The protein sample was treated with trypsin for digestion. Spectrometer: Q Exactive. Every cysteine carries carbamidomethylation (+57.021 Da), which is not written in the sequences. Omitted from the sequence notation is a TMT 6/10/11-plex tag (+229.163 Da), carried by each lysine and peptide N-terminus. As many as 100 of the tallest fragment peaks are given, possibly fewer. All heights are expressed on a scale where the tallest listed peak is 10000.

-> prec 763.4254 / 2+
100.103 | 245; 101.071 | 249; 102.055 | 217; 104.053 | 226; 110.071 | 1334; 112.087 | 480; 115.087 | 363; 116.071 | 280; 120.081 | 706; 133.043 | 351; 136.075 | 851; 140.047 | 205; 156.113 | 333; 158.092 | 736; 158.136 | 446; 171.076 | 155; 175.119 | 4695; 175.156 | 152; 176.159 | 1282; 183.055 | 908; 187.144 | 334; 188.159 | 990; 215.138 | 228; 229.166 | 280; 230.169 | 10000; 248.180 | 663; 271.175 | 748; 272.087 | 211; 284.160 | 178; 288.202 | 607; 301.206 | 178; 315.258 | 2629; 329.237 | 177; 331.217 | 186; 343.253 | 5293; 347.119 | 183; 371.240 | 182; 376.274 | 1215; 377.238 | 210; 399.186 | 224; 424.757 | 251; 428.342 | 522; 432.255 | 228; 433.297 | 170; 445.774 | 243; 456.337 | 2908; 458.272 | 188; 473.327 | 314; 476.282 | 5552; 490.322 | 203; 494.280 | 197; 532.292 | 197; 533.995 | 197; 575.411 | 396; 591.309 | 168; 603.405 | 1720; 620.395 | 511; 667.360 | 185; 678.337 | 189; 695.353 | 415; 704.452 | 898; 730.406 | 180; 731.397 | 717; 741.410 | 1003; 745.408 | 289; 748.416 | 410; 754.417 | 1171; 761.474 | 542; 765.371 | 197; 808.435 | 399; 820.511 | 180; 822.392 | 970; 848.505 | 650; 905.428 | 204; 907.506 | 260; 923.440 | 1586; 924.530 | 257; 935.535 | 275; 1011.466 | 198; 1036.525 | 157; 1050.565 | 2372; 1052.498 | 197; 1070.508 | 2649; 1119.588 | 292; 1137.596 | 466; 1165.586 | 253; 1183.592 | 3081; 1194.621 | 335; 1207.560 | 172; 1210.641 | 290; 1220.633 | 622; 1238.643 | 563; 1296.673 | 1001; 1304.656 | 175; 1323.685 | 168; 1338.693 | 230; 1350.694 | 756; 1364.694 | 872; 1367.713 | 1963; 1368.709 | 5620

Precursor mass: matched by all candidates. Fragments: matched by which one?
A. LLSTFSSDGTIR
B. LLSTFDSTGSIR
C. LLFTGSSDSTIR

C.

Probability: 0.99
Annotation:
  175.119 y1
  288.202 y2
  476.282 y4
  591.309 y5
  678.337 y6
  765.371 y7
  822.392 y8
  923.440 y9
  1070.508 y10
  1183.592 y11
  343.253 b1
  456.337 b2
  603.405 b3
  704.452 b4
  761.474 b5
  848.505 b6
  935.535 b7
  1050.565 b8
  1137.596 b9
  1238.643 b10
  158.092 y1-NH3
  271.175 y2-NH3
  371.240 y3-H2O
  458.272 y4-H2O
  905.428 y9-H2O
  1052.498 y10-H2O
  1165.586 y11-H2O
  1119.588 b9-H2O
  1220.633 b10-H2O
  315.258 a1
  428.342 a2
  575.411 a3
  820.511 a6
  1210.641 a10
  754.417 precursor-H2O++
  187.144 TI-CO internal
  215.138 TI internal
  347.119 GSSD internal
  112.087 imm(R-NH3)
  120.081 imm(F)
  230.169 tag ion